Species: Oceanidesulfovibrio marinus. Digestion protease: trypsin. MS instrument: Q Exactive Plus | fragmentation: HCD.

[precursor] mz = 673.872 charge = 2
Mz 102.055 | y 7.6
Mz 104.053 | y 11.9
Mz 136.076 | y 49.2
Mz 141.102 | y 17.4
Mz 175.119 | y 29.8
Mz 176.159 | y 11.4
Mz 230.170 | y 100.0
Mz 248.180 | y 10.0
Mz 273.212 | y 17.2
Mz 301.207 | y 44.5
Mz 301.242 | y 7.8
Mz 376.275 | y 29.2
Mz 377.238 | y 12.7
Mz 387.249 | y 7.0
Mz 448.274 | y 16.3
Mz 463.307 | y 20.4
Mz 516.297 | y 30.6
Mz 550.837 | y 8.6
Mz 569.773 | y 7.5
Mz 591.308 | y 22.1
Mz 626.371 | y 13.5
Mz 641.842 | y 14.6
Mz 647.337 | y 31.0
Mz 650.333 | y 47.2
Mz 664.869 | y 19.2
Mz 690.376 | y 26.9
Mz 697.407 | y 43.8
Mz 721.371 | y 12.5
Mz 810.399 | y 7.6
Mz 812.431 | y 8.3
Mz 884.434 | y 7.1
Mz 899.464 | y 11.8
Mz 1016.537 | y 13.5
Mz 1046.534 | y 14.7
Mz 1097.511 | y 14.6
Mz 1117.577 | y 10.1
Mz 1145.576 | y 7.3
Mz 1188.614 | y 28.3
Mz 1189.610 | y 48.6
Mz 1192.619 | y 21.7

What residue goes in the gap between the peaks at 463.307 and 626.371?
The separation is 163.064, consistent with tyrosine (Y) at residue mass 163.063.

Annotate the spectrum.
tag ion = 230.170 | immonium Y = 136.076 | b4 = 650.333 | b1 = 301.207 | y4 = 697.407 | y1 = 376.275 | y2 = 463.307 | p-H2O²⁺ = 664.869 | a1 = 273.212 | b2 = 448.274 | y7 = 1046.534 | y3 = 626.371 | b5 = 721.371 | y6 = 899.464 | y5 = 812.431 | b6 = 884.434

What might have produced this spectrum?
(+229.16)-AFSDAYSK(+229.16)
Certainty: almost certain, 99%

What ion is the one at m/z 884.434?
At m/z 884.434: b6, corresponding to the first 6 residues (AFSDAY), charge 1+.

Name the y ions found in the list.
y1, y2, y3, y4, y5, y6 and y7.

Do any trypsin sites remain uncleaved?
None.

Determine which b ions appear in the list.
b1, b2, b4, b5 and b6.